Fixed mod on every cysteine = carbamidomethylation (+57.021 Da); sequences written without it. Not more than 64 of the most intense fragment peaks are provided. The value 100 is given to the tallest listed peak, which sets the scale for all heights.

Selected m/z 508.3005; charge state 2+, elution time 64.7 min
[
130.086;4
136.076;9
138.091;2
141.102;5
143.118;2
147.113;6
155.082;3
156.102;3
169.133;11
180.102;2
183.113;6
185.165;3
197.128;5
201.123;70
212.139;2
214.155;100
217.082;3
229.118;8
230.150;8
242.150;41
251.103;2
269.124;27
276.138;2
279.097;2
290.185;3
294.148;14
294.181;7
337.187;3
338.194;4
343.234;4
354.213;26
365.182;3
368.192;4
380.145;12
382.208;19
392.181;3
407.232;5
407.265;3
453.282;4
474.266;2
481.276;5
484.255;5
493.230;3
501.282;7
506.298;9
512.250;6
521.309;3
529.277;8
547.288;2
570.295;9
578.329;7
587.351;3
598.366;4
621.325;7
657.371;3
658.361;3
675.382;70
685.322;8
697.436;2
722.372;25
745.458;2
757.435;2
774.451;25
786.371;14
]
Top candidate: unknown
Measured neutral mass: 1014.586 Da

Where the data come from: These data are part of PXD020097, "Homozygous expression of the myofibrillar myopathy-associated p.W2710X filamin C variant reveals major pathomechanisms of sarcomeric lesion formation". Sample organism: Mus musculus. Conditions of this sample: material: soleus muscle fiber sarcoplasm, laser-microdissected; extract: tryptic digest. Protein cleavage by trypsin. Measured on Q Exactive.